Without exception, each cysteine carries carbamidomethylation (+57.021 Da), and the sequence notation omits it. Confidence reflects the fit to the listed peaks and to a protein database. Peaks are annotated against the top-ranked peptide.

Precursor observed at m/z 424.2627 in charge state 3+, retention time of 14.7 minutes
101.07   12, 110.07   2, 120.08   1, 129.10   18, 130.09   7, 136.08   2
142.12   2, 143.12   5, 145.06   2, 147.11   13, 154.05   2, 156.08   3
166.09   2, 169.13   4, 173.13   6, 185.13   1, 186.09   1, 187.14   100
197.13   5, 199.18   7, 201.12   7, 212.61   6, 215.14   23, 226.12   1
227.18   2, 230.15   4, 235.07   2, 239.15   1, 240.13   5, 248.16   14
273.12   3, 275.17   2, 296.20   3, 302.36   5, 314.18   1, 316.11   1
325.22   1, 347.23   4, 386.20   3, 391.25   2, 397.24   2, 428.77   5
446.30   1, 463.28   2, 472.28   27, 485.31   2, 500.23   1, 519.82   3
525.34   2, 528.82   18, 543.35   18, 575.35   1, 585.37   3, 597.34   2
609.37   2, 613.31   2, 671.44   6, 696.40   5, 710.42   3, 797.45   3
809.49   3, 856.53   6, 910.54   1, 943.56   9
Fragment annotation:
mz,ion
147.11,y1
248.16,y2
347.23,y3
446.30,y4
543.35,y5
671.44,y6
856.53,y8
428.77,y8²⁺
943.56,y9
528.82,y10²⁺
585.37,y11²⁺
215.14,b2
129.10,y1-H2O
130.09,y1-NH3
230.15,y2-H2O
525.34,y5-H2O
391.25,y7-H2O²⁺
463.28,y9-H2O²⁺
519.82,y10-H2O²⁺
197.13,b2-H2O
397.24,b4-H2O
710.42,b7-H2O
187.14,a2
145.06,SG internal
173.13,IS-CO internal
186.09,GQ internal
199.18,LI-CO internal
201.12,IS internal
227.18,LI internal
273.12,SGQ internal
296.20,PVV internal
314.18,GQK internal
325.22,KPV internal
386.20,ISGQ internal
101.07,Q immonium
Sequence: TLISGQKPVVTK (high)
Elemental formula: C57H103N15O17 | Precursor error: +0.5 ppm | Backbone bonds with an ion: 10 of 11 | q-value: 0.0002 | Observed mass: 1269.766 Da | Specificity: one end was not made by the enzyme | Order not shown by the fragments: G5-Q6

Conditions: The specimen is from Legionella pneumophila. Proteolysis: trypsin. MS2 spectra: HCD, acquired on Q Exactive.